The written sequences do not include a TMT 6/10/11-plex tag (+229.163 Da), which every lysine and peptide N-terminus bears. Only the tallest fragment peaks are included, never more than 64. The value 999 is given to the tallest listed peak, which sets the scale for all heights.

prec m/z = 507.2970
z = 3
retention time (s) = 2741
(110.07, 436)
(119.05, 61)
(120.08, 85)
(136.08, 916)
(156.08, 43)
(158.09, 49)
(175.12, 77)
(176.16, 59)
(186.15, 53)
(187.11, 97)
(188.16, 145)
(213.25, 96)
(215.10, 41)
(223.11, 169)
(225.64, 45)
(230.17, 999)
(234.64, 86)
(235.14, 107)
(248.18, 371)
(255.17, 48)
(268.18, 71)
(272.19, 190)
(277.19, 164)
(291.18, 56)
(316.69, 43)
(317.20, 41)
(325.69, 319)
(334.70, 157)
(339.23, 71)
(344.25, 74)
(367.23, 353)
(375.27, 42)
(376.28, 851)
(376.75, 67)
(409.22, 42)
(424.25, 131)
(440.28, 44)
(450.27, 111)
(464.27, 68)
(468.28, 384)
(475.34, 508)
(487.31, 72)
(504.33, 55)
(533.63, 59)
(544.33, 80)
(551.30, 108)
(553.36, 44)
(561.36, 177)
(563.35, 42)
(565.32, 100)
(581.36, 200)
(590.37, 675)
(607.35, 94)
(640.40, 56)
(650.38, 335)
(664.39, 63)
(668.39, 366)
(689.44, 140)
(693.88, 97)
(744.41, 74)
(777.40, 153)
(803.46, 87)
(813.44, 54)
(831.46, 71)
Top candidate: HTLSYVDVK
Reliability: 99%
Modified residues: only the fixed ones | Monoisotopic mass: 1518.8812 Da | Precursor mass error: -7.9 ppm | Intensity explained: 69% | Bond coverage: 8 of 8 | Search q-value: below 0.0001 | Precursor neutral mass: 1518.869 Da
Explained peaks: 110.07 [H immonium], 136.08 [Y immonium], 187.11 [internal-VD-CO], 215.10 [internal-VD], 225.64 [b(2)-H2O(2+)], 230.17 [intact tag], 234.64 [b(2)(2+)], 291.18 [b(3)(2+)], 325.69 [b(4)-H2O(2+)], 334.70 [b(4)(2+)], 339.23 [a(1)], 367.23 [b(1)], 376.28 [y(1)], 440.28 [a(2)], 450.27 [b(2)-H2O], 468.28 [b(2)], 475.34 [y(2)], 553.36 [a(3)], 563.35 [b(3)-H2O], 581.36 [b(3)], 590.37 [y(3)], 640.40 [a(4)], 650.38 [b(4)-H2O], 668.39 [b(4)], 689.44 [y(4)], 803.46 [a(5)], 813.44 [b(5)-H2O], 831.46 [b(5)]

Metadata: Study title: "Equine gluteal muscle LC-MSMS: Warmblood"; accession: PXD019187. Derived from Equus caballus. For digestion, trypsin was used. The spectra were recorded on Q Exactive HF.